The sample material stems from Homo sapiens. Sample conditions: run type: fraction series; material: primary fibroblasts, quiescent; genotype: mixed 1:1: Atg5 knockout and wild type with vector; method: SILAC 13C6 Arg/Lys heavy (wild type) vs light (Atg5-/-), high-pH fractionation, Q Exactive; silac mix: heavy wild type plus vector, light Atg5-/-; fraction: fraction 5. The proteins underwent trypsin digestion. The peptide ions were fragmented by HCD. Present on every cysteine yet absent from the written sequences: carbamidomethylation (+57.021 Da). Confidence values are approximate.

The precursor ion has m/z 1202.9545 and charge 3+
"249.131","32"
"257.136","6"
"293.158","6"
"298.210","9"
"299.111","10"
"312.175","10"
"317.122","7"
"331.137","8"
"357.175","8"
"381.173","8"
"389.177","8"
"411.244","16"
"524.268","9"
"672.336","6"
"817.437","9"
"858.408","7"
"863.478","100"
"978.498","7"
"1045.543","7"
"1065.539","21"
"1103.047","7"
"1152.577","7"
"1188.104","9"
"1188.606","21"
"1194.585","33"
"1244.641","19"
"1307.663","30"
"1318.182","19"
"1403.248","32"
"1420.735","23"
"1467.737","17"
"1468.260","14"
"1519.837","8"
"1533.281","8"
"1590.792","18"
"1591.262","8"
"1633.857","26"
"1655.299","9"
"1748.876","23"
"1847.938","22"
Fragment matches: 312.175 (y2), 411.244 (y3), 863.478 (y7), 978.498 (y8), 1065.539 (y9), 1194.585 (y10), 1307.663 (y11), 1420.735 (y12), 1519.837 (y13), 1633.857 (y15), 817.437 (y15^2+), 1748.876 (y16), 1847.938 (y17), 1045.543 (y19^2+), 1103.047 (y20^2+), 1152.577 (y21^2+), 1188.104 (y22^2+), 1244.641 (y23^2+), 1318.182 (y24^2+), 1403.248 (y26^2+), 1467.737 (y27^2+), 1533.281 (y28^2+), 298.210 (b3), 672.336 (b6), 858.408 (b8), 524.268 (b5-17), 357.175 (int. LEN), 1188.606 (y22^2+ M+1)
Leading candidate: ALLENMEGLFLAVDEIVDGGVILESDPQQVVHR selected as M+1
Posterior probability: 80%
Runners-up: ALLEN[Deamidated]MEGLFLAVDEIVDGGVILESDPQQVVHR (10%)
Deamidation and a 13C precursor both add about 1 Da.
Species: Homo sapiens; Neutral mass: 3605.842 Da (M+1 peak)